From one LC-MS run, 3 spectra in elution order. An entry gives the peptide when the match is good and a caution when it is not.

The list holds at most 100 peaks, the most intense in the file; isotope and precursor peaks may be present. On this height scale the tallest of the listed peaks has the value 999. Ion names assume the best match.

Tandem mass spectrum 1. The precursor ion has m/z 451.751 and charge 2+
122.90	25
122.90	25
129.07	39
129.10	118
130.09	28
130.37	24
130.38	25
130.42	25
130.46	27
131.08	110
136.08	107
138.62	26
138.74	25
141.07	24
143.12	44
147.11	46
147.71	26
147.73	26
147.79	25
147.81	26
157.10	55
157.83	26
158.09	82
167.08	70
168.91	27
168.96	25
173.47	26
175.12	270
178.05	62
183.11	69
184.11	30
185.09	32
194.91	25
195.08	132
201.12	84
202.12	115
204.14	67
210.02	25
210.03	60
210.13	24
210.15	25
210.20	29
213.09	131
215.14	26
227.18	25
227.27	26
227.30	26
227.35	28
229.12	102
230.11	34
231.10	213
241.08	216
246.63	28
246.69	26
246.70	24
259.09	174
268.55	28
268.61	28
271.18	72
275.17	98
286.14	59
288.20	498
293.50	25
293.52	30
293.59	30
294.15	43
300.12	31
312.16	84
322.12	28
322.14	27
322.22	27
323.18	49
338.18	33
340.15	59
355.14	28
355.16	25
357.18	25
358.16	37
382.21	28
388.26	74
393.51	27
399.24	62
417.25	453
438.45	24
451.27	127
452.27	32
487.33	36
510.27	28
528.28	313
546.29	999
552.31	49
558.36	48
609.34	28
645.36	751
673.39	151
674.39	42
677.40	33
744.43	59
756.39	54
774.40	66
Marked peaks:
  147.11 y_1 +K
  204.14 y_2 +G
  275.17 y_3 +A
  388.26 y_4 +L
  487.33 y_5 +V
  558.36 y_6 +A
  673.39 y_7 +D
  744.43 y_8 +A
  230.11 b_2 +[Carbamidomethyl]-TA
  756.39 b_8
  129.10 y_1-H2O
  130.09 y_1-NH3
  131.08 a_1
  202.12 a_2
  674.39 y_7 iso1
Candidate: [Carbamidomethyl]-TADAVLAGK
Certainty: 0.35
Other candidates: none in contention

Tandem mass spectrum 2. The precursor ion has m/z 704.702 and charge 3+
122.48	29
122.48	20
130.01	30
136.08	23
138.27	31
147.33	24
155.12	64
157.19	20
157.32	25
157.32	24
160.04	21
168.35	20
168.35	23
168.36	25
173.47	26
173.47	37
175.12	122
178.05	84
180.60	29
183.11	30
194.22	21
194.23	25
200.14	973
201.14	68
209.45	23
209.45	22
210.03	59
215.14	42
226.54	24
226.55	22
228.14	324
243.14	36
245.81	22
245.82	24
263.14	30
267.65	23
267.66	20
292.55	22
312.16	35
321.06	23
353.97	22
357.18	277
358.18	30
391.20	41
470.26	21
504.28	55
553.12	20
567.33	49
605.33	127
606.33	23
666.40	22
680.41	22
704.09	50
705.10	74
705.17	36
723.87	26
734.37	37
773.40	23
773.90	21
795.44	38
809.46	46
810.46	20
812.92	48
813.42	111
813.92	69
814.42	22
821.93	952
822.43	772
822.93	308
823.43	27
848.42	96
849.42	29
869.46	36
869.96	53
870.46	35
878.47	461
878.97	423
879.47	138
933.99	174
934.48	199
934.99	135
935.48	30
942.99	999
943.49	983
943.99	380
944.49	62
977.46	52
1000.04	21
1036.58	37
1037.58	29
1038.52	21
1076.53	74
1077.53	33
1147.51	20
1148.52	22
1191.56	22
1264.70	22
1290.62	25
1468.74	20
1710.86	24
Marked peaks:
  175.12 y_1 +R
  391.20 y_3 +TD
  504.28 y_4 +L
  605.33 y_5 +T
  734.37 y_6 +E
  848.42 y_7 +N
  977.46 y_8 +E
  1076.53 y_9 +V
  1191.56 y_10 +D
  1290.62 y_11 +V
  723.87 y_12++ +R
  773.40 y_13++ +V
  821.93 y_14++ +P
  878.47 y_15++ +L
  942.99 y_16++ +E
  228.14 b_2 +[Carbamidomethyl]-GL
  357.18 b_3 +E
  470.26 b_4 +L
  1036.58 b_9
  1264.70 b_11 +VE
  812.92 y_14-H2O++
  813.42 y_14-NH3++
  869.46 y_15-H2O++
  869.96 y_15-NH3++
  933.99 y_16-H2O++
  200.14 a_2
  215.14 int TL
  243.14 int LE
  567.33 int PVRVD
  666.40 int PVRVDV
  201.14 a_2 iso1
  358.18 b_3 iso1
  606.33 y_5 iso1
  773.90 y_13++ iso1
  813.92 y_14-NH3++ iso1
  814.42 y_14-NH3++ iso2
  822.43 y_14++ iso1
  822.93 y_14++ iso2
  823.43 y_14++ iso3
  849.42 y_7 iso1
  870.46 y_15-NH3++ iso1
  878.97 y_15++ iso1
  879.47 y_15++ iso2
  934.48 y_16-H2O++ iso1
  934.99 y_16-H2O++ iso2
  935.48 y_16-H2O++ iso3
  943.49 y_16++ iso1
  943.99 y_16++ iso2
  944.49 y_16++ iso3
  1037.58 b_9 iso1
  1077.53 y_9 iso1
Candidate: [Carbamidomethyl]-GLELPVRVDVENETLTDR
Certainty: 0.70
Other candidates: none in contention

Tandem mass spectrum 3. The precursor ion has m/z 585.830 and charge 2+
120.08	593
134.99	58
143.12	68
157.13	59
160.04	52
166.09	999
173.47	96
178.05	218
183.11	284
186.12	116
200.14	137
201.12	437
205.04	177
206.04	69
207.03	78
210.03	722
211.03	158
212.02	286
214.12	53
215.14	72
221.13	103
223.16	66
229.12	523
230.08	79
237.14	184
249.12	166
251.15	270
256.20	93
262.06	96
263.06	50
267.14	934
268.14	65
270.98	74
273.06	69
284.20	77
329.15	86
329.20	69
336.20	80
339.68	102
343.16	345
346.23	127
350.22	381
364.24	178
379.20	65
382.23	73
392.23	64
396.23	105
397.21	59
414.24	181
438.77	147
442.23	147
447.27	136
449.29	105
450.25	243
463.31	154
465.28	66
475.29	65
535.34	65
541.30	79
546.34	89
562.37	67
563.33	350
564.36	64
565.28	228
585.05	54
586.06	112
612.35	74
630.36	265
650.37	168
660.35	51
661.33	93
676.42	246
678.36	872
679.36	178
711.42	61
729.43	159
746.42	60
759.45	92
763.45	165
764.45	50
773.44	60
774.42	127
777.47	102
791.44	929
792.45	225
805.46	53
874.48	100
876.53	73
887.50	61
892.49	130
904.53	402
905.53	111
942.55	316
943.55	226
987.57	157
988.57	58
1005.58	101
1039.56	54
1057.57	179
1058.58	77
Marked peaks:
  166.09 y_1 +F
  267.14 y_2 +T
  630.36 y_5 +HLL
  729.43 y_6 +V
  942.55 y_8 +NV
  1057.57 y_9 +D
  229.12 b_2 +LD
  343.16 b_3 +N
  442.23 b_4 +V
  541.30 b_5 +V
  678.36 b_6 +H
  339.68 b_6++
  791.44 b_7 +L
  396.23 b_7++
  904.53 b_8 +L
  1005.58 b_9 +T
  249.12 y_2-H2O
  475.29 y_4-H2O
  612.35 y_5-H2O
  711.42 y_6-H2O
  1039.56 y_9-H2O
  660.35 b_6-H2O
  661.33 b_6-NH3
  773.44 b_7-H2O
  774.42 b_7-NH3
  887.50 b_8-NH3
  987.57 b_9-H2O
  201.12 a_2
  414.24 a_4
  650.37 a_6
  763.45 a_7
  876.53 a_8
  186.12 int NV-CO
  214.12 int NV
  215.14 int LT
  223.16 int HL-CO
  230.08 int DN
  237.14 int VH
  251.15 int HL
  329.15 int DNV
  336.20 int VVH
  350.22 int VHL
  364.24 int HLL
  449.29 int VVHL
  450.25 int NVVH
  463.31 int VHLL
  465.28 int HLLT
  120.08 Imm-F
  268.14 y_2 iso1
  679.36 b_6 iso1
  764.45 a_7 iso1
  792.45 b_7 iso1
  905.53 b_8 iso1
  943.55 y_8 iso1
  988.57 b_9-H2O iso1
  1058.58 y_9 iso1
Candidate: LDNVVHLLTF
Certainty: 0.99
Other candidates: none in contention
Matched intensity: 69%
Cleavages seen: 9 of 9

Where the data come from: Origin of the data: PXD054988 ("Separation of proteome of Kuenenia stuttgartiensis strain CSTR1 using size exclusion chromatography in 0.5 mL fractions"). Taxonomy: Candidatus Kuenenia stuttgartensis. Recorded for this sample: run type: fraction series; strain: CSTR1; material: cell extract; extract: size exclusion fraction F4 (0.5 mL); fraction: F4. Proteins were proteolysed with trypsin. Mass spectrometer: Orbitrap Fusion. Fragmentation method: HCD.